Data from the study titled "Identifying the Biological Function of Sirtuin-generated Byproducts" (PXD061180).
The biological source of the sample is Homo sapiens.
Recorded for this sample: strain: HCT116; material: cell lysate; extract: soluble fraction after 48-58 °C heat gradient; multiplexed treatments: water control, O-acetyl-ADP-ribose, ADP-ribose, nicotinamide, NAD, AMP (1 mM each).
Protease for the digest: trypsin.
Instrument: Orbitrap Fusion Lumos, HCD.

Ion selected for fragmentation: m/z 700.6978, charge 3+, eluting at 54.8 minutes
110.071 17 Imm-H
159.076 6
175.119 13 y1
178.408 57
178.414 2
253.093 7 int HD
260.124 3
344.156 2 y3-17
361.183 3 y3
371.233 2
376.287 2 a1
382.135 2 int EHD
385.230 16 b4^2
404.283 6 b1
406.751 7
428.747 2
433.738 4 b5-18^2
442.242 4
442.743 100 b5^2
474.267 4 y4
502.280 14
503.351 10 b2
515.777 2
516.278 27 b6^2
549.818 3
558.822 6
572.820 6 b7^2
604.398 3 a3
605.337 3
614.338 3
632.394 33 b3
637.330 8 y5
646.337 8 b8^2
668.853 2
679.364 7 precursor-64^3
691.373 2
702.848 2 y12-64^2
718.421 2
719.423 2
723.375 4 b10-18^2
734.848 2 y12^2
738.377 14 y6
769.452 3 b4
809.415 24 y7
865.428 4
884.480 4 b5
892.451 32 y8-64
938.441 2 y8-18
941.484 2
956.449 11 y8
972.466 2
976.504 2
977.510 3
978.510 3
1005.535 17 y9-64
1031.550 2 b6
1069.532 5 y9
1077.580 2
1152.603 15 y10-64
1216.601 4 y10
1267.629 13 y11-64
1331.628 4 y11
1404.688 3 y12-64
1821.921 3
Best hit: [TMTpro]-VVEHDFIM[Oxidation]ATYLADR
How sure: almost certain, 99%
Modifications: a TMTpro tag on the N-terminus and oxidation on M8 | Elemental formula: C88[13C]7H147N21[15N]2O28S | Theoretical neutral mass: 2099.0682 Da | Error: +1.6 ppm | Bond coverage: 13 of 14 | Protein match: ATP-binding cassette sub-family E member 1 (ABCE1, P61221) | Organism: Homo sapiens | Neutral mass: 2099.072 Da